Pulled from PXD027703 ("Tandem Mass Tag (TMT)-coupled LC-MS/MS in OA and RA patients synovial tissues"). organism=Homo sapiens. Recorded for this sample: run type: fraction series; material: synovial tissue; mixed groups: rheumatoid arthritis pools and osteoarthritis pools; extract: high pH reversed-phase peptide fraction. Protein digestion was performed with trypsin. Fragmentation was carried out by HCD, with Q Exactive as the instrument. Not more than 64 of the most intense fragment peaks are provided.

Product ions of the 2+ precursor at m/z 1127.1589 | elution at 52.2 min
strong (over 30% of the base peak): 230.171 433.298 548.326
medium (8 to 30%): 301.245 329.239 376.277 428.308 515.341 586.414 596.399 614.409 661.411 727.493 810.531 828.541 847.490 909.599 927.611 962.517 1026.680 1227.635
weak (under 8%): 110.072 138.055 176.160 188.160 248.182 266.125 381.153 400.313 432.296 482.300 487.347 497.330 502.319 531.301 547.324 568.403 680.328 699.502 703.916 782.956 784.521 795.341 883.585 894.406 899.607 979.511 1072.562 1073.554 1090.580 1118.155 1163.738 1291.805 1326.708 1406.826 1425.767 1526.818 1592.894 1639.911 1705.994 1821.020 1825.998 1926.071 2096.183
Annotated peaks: 376.28 y1+; 433.30 y2+; 548.33 y3+; 661.41 y4+; 847.49 y5+; 962.52 y6+; 1090.58 y7+; 1227.64 y8+; 1326.71 y9+; 1425.77 y10+; 1526.82 y11+; 1639.91 y12+; 1826.00 y14+; 329.24 b1+; 428.31 b2+; 515.34 b3+; 614.41 b4+; 727.49 b5+; 828.54 b6+; 927.61 b7+; 1026.68 b8+; 1163.74 b9+; 1291.81 b10+; 1406.83 b11+; 703.92 b11++; 1592.89 b12+; 1705.99 b13+; 1821.02 b14+; 531.30 y3-NH3+; 1072.56 y7-H2O+; 1073.55 y7-NH3+; 497.33 b3-H2O+; 596.40 b4-H2O+; 810.53 b6-H2O+; 909.60 b7-H2O+; 301.25 a1+; 400.31 a2+; 487.35 a3+; 586.41 a4+; 699.50 a5+; 1118.16 precursor-H2O++; 266.13 int(HQ); 381.15 int(HQD); 110.07 Imm-H; 230.17 tag ion
What it could be: {"(+229.16)-VVSVLTVVHQDWLN(+0.98)GK(+229.16)": "99%"}
Formula: C98[13C]8H171N23[15N]2O28
Calculated monoisotopic mass: 2252.2934 Da
Intensity explained: 92%
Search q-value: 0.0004
Precursor neutral mass: 2252.303 Da
Stretches of unproven order: none